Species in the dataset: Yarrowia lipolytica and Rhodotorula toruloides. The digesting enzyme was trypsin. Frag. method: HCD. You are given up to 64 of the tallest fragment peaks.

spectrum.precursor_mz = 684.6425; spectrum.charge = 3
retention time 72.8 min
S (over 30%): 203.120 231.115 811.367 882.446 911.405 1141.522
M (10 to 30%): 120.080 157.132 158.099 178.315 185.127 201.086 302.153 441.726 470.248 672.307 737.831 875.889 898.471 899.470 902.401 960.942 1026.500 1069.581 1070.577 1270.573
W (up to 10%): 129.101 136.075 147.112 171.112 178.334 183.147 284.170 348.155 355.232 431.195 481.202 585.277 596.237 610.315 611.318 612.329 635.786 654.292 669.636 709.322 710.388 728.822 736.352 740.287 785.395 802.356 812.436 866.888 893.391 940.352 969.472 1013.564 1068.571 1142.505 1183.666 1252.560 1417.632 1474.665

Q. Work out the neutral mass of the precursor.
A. 2050.906 Da; that is (m/z − 1.00728) times 3.

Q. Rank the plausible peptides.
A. MVAEFGFEDGSPISDWHK
Confidence: very high, 99%

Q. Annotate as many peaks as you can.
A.
203.120,a2
911.405,b8
882.446,y7
811.367,y14 2+
231.115,b2
1141.522,y10
737.831,y13 2+
672.307,y5
441.726,y7 2+
960.942,y17 2+
120.080,imm F
1026.500,y9
1270.573,y11
875.889,y15 2+
302.153,b3
902.401,y16-H2O 2+
201.086,int AE
470.248,y3
969.472,y8
635.786,y11 2+
431.195,b4
785.395,y6
1474.665,y13
284.170,y2
866.888,y15-H2O 2+
709.322,y12 2+
728.822,y13-H2O 2+
1252.560,y11-H2O
147.112,y1
129.101,y1-H2O
893.391,b8-H2O
171.112,int VA
348.155,int AEF
1417.632,y12
585.277,y4
802.356,y14-H2O 2+
654.292,y5-H2O

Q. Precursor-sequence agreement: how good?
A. Theoretical m/z = 684.6438, thus error = -1.9 ppm.

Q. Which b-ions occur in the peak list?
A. b2, b3, b4 and b8.

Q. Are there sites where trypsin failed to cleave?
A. Zero missed sites.

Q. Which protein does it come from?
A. RHTO0S14e04874g1_1 (RHTO0S_14e04874g, A0A061BC56, Rhodotorula toruloides), residues 364 to 381 (not unique: other genes encoding it, 1).